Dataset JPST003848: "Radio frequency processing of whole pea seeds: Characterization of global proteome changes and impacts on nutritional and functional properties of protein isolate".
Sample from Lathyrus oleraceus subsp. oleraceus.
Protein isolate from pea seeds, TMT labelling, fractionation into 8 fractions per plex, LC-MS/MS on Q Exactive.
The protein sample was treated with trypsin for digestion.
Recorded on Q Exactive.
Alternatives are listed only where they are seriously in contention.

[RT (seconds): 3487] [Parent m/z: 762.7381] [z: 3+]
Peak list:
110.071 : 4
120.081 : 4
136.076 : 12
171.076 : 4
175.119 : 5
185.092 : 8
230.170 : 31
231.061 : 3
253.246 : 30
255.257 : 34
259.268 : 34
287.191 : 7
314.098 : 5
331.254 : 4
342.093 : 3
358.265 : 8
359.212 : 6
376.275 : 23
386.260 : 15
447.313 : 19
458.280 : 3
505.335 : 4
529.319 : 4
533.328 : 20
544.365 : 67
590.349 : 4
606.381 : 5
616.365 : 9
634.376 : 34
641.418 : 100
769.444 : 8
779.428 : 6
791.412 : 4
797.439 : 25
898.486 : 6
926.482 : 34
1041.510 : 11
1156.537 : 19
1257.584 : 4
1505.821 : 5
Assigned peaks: y1 at 376.28; y2 at 447.31; y3 at 544.37; y4 at 641.42; b1 at 287.19; b2 at 386.26; b3 at 533.33; b4 at 634.38; b5 at 797.44; b6 at 926.48; b7 at 1041.51; b8 at 1156.54; b9 at 1257.58; b4-H2O at 616.37; b5-H2O at 779.43; a2 at 358.27; a3 at 505.34; a4 at 606.38; a5 at 769.44; a6 at 898.49; int. N[Deamidated]D at 231.06; imm(F) at 120.08; imm(Y) at 136.08; tag ion at 230.17
What it could be:
#1 [TMT6plex]-GVFTYEN[Deamidated]DTTSTVPPAK[TMT6plex]	0.99
Mods: a TMT 6/10/11-plex tag on the N-terminus, deamidation on N7 and a TMT 6/10/11-plex tag on K17 | Formula: C97[13C]8H162N20[15N]2O34 | Intensity explained: 75% | Backbone bonds with an ion: 13 of 16 | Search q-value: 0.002 | Stretches of unproven order: T10-V13